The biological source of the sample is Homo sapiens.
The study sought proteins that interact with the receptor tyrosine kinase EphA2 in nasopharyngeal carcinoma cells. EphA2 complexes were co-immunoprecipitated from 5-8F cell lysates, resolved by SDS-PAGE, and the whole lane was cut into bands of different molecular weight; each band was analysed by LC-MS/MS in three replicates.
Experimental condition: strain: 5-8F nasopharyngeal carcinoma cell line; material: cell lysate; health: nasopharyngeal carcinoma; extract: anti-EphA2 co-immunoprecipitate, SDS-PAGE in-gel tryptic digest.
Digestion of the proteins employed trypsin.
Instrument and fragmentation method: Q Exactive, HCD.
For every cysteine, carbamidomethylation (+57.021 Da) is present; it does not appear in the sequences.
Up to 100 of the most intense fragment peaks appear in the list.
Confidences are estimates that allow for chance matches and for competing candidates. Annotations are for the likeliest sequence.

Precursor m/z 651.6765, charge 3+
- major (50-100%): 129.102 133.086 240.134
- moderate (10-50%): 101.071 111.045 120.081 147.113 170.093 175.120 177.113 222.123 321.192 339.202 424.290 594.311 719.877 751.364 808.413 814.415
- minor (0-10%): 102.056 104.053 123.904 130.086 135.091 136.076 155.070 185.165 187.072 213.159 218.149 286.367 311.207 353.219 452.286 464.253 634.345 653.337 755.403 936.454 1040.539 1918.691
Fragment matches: 147.113 (y_1 +K), 464.253 (y_4 +GM[+15.9949]L), 755.403 (y_6 +YK), 1040.539 (y_9 +GEV), 594.311 (y_10^2 +F), 751.364 (y_14^2), 240.134 (b_2 +[-17.0265]-QK), 339.202 (b_3 +V), 452.286 (b_4 +I), 129.102 (y_1-18), 130.086 (y_1-17), 222.123 (b_2-18), 321.192 (b_3-18), 311.207 (a_3), 424.290 (a_4), 185.165 (int VI-28), 187.072 (int GE), 213.159 (int VI), 101.071 (immonium Q), 102.056 (immonium E), 104.053 (immonium M), 120.081 (immonium F), 136.076 (immonium Y)
Match: [-17.0265]-QKVIGAGEFGEVYKGM[+15.9949]LK [0.90]
Chemical formula: C89H141N21O26S
Calculated monoisotopic mass: 1952.0077 Da
Precursor error: -0.0 ppm
Explained intensity: 60%
Bonds covered: 8 of 17
Measured neutral mass: 1952.008 Da
Residues whose order the peaks leave open: Q1-K2, G5-E8, G10-V12, Y13-K14, G15-L17